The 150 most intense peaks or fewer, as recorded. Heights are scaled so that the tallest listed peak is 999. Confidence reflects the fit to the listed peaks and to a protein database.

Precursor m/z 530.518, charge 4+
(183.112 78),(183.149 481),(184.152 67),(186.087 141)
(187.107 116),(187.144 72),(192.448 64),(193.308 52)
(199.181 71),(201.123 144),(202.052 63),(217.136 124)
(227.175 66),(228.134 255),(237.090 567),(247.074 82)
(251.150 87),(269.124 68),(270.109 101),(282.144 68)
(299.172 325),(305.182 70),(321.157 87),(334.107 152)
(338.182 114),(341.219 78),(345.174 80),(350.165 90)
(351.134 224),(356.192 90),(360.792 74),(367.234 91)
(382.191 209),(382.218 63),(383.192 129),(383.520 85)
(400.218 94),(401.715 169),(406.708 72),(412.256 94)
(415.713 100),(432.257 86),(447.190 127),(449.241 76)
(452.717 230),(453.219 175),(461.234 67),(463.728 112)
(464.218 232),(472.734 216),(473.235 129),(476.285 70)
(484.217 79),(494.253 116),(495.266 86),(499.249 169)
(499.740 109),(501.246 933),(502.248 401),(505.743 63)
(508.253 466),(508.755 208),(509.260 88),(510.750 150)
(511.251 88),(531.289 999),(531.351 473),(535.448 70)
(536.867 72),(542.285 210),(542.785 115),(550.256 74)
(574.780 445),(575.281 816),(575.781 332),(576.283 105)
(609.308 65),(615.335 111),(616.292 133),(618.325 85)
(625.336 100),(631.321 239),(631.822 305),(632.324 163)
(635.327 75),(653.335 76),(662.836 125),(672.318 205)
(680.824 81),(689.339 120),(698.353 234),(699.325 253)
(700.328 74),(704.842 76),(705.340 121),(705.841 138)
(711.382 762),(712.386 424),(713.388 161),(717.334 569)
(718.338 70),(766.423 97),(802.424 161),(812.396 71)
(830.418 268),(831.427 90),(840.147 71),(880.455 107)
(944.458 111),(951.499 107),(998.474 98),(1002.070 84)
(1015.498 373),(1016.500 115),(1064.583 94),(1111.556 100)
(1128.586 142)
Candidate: LMHITDTHAQLM(ox)PIYYR
How sure: 99%
Calculated mass: 2118.0391 Da
Explained intensity: 26%
Taxon: Chlorobaculum tepidum
What each peak is: 217.136: a2+, 321.157: y2-NH3+, 338.182: y2+, 356.192: y5++, 382.191: b3+, 383.520: b10+++, 484.217: y3-NH3+, 501.246: y3+, 502.248: y16++++, 510.750: b9++, 511.251: b9++ isotope, 574.780: b10++, 631.321: b11++, 631.822: b11++ isotope, 632.324: b11++ 2nd isotope, 704.842: b12++, 705.340: b12++ isotope, 705.841: b12++ 2nd isotope, 711.382: y5+, 712.386: y5+ isotope, 713.388: y5+ 2nd isotope, 812.396: b7+

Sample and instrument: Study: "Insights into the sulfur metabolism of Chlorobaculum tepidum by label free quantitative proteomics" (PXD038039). Biological source: Chlorobaculum tepidum TLS. The digesting enzyme was trypsin. Peptides were fragmented with HCD.